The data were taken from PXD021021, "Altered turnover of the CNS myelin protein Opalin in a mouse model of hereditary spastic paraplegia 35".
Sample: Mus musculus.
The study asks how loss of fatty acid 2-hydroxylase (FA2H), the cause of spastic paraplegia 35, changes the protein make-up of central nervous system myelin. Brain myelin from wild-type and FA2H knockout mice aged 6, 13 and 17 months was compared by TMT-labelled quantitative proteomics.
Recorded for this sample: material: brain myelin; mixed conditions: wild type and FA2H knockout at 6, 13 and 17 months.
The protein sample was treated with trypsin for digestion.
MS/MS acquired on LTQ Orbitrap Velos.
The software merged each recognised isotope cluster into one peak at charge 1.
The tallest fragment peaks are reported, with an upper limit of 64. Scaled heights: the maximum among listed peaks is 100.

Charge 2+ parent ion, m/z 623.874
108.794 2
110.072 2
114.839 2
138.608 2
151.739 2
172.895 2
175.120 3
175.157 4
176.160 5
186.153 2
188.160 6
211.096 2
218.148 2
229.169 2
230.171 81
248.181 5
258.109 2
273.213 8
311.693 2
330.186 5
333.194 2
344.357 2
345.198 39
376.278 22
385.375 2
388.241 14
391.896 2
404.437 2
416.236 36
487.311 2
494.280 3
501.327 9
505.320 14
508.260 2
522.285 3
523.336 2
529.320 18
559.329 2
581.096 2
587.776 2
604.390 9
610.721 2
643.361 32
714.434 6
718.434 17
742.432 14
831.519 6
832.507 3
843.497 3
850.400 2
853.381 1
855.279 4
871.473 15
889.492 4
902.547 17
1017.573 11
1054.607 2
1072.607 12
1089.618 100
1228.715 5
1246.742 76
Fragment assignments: 376.278 [y1], 505.320 [y2], 604.390 [y3], 718.434 [y4], 831.519 [y5], 902.547 [y6], 345.198 [b1], 416.236 [b2], 529.320 [b3], 643.361 [b4], 742.432 [b5], 871.473 [b6], 487.311 [y2-H2O], 388.241 [a2], 501.327 [a3], 714.434 [a5], 1246.742 [prec], 230.171 [tag ion]
Call: (tmt)-DAINVEK(tmt) (prob. 99%)
Mods: a TMT 6/10/11-plex tag on the N-terminus and a TMT 6/10/11-plex tag on K7
Chemical formula: C49[13C]8H97N11[15N]2O17
Theoretical neutral mass: 1245.7334 Da
Share of listed intensity explained: 64%
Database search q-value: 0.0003